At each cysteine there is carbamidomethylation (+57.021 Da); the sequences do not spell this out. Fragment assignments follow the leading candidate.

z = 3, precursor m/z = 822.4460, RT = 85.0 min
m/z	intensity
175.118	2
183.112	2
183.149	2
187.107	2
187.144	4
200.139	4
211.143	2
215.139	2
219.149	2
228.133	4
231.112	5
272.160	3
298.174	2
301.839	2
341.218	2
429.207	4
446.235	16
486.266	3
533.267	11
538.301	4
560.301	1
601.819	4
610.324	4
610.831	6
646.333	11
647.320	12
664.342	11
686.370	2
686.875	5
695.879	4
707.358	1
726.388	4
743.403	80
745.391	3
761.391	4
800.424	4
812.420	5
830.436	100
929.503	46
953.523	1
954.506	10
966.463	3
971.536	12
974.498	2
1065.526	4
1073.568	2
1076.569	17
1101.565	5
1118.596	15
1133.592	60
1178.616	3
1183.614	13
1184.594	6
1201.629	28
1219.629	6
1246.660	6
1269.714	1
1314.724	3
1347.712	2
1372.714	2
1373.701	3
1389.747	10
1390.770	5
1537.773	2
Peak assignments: y1 = 175.118; y4 = 446.235; y5 = 533.267; y7 = 743.403; y8 = 830.436; y9 = 929.503; y10 = 1076.569; y11 = 1133.592; y13 = 1347.712; b2 = 228.133; b3 = 341.218; b6 = 664.342; b7 = 761.391; b9 = 971.536; b9^2 = 486.266; b10 = 1118.596; b11^2 = 610.324; b13 = 1389.747; y4-NH3 = 429.207; y8-H2O = 812.420; b6-H2O = 646.333; b9-H2O = 953.523; b9-NH3 = 954.506; b10-NH3 = 1101.565; b11-H2O = 1201.629; b12-H2O = 1314.724; b13-NH3 = 1372.714; b13-H2O^2 = 686.370; a2 = 200.139; internal PL-CO = 183.149; internal VS = 187.107; internal TL-CO = 187.144; internal PL = 211.143; internal TL = 215.139; internal TLG = 272.160; internal SPL = 298.174
Proposed sequence: QVIAHDPPLFTLGFVSPLSPSSR, probability 99%
Calculated monoisotopic mass: 2464.3114 Da
Precursor error: +1.9 ppm
Bond coverage: 15 of 22
Protein: Flavin reductase like domain-containing protein (SMACR_05303, A0A8S8ZZ50)
Location: 138-160
Protein's organism: Sordaria macrospora
Precursor neutral mass: 2464.316 Da
Termini: one end was not made by the enzyme

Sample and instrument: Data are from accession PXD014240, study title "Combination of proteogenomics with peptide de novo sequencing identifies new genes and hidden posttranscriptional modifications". The analysed material came from Sordaria macrospora. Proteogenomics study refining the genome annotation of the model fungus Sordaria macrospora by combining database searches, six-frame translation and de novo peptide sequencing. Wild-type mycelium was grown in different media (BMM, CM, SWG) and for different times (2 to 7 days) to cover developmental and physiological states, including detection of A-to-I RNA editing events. Recorded for this sample: strain: R19027 (wild type); genotype: wild type; genome: PRJNA391581; material: mycelium; time: 7 days; medium: BMM liquid medium; method: trypsin digestion, pH 8. The digesting enzyme was trypsin.